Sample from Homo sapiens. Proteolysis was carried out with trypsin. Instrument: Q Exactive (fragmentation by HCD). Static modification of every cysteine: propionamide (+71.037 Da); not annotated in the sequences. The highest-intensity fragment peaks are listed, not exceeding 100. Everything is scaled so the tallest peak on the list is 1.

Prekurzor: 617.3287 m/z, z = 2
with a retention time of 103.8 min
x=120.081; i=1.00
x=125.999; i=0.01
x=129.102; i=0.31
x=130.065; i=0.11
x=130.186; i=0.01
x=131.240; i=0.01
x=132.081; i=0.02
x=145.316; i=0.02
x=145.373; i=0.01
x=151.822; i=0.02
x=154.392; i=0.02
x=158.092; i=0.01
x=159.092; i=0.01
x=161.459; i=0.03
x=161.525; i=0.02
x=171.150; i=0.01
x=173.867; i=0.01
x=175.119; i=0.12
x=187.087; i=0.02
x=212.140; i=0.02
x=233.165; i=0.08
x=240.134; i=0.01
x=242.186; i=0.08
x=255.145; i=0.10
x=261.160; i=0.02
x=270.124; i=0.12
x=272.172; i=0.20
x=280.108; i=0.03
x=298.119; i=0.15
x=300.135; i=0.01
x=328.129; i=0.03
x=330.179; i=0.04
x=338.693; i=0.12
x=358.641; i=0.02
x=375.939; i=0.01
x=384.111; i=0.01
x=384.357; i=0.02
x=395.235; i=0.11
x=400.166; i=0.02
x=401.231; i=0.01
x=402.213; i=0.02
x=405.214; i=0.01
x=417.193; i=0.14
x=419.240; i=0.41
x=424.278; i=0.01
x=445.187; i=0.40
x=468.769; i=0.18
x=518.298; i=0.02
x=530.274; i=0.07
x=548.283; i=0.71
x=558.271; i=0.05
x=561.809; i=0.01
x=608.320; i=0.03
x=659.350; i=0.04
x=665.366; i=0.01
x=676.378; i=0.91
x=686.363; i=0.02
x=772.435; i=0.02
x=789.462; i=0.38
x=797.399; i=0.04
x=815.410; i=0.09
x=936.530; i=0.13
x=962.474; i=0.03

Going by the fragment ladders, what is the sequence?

For the precursor at m/z 617.3287 in charge state 2+, the neutral mass is 1232.643 Da.

y series, read from the C-terminus, beginning at water plus a proton (19.018):
y1 175.119: +156.101 = R
y2 272.172: +97.053 = P
y3 419.240: +147.068 = F
y4 548.283: +129.043 = E
y5 676.378: +128.095 = K
y6 789.462: +113.084 = L/I
y7 936.530: +147.068 = F
From the last y ion to the whole peptide (MH+): 297.12 = a gap, not read here

b ladder from the N-terminus, baseline proton = 1.007:
b 298.119: +297.112 = a gap, not read here
b 445.187: +147.068 = F
b 558.271: +113.084 = L/I
b 686.363: +128.092 = K
b 815.410: +129.047 = E
b 962.474: +147.064 = F
Remaining mass between the last b ion and MH+ - H2O: 253.17 = tentatively P + R, order unknown

From these steps alone: [297.112]FLKEFPR. Leu and Ile weigh the same, so both are written L.

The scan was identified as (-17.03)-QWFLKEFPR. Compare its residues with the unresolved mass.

The gap of 297.112 is (-17.03)-QW, calculated 297.111.
Calculated mass 1232.634 Da; observed 1232.643 Da.

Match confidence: 0.90
Peaks accounted for:
- 120.081: immonium F
- 676.378: y5
- 548.283: y4
- 419.240: y3
- 445.187: b3
- 789.462: y6
- 272.172: y2
- 468.769: y7^2+
- 298.119: b2
- 417.193: a3
- 936.530: y7
- 338.693: y5^2+
- 175.119: y1
- 270.124: a2
- 395.235: y6^2+
- 255.145: y2-NH3
- 815.410: b6
- 242.186: internal LK
- 233.165: internal FL-CO
- 530.274: b8^2+
- 558.271: b4
- 797.399: b6-H2O
- 330.179: y5-NH3^2+
- 659.350: y5-NH3
- 608.320: precursor-H2O^2+
- 962.474: b7
- 280.108: b2-H2O
- 402.213: y3-NH3
- 518.298: internal FLKE
- 686.363: b5
- 772.435: y6-NH3
- 261.160: internal FL
- 159.092: immonium W
- 405.214: internal KEF
- 158.092: y1-NH3
- 401.231: y3-H2O
- 561.809: y8^2+